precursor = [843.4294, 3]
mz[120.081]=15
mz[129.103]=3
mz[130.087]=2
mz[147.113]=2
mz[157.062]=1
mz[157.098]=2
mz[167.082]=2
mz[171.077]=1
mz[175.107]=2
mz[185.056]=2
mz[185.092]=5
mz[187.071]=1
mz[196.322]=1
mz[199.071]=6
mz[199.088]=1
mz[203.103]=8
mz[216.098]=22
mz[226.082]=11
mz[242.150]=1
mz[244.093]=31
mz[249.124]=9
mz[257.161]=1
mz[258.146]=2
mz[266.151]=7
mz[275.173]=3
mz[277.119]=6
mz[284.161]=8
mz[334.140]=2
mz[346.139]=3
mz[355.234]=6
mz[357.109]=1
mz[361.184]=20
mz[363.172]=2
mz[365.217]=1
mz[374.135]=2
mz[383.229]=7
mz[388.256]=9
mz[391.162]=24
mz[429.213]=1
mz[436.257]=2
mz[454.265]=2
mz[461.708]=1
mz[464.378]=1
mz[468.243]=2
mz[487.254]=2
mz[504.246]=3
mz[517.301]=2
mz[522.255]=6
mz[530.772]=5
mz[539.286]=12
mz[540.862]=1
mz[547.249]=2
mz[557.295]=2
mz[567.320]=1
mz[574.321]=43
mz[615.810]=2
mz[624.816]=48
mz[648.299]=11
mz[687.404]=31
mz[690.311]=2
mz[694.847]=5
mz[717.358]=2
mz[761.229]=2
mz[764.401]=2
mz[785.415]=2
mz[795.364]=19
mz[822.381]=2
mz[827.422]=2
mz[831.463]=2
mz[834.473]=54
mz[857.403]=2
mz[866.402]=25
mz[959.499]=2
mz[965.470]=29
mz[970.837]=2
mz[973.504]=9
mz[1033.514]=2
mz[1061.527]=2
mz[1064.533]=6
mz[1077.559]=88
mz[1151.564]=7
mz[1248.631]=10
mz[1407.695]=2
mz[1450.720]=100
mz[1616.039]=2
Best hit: PFSLQETYEAKRN(deam)EFLGELQK, probability 40%; alternatively PFSLQ(deam)ETYEAKRNEFLGELQK, probability 25%; alternatively PFSLQETYEAKRNEFLGELQK at M+1, probability 20%; alternatively none of these, probability 15%
Peak annotations (top candidate): [(147.113, "y1"), (275.173, "y2"), (388.256, "y3"), (517.301, "y4"), (574.321, "y5"), (687.404, "y6"), (834.473, "y7"), (129.103, "y1-H2O"), (130.087, "y1-NH3"), (257.161, "y2-H2O"), (258.146, "y2-NH3"), (557.295, "y5-NH3"), (1061.527, "y9-NH3"), (530.772, "y9-H2O²⁺"), (1033.514, "y17-H2O²⁺"), (717.358, "b12-NH3²⁺"), (120.081, "F immonium")]

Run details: Material from Homo sapiens was analysed. The protein sample was treated with trypsin for digestion. The technique used to fragment the peptides was HCD.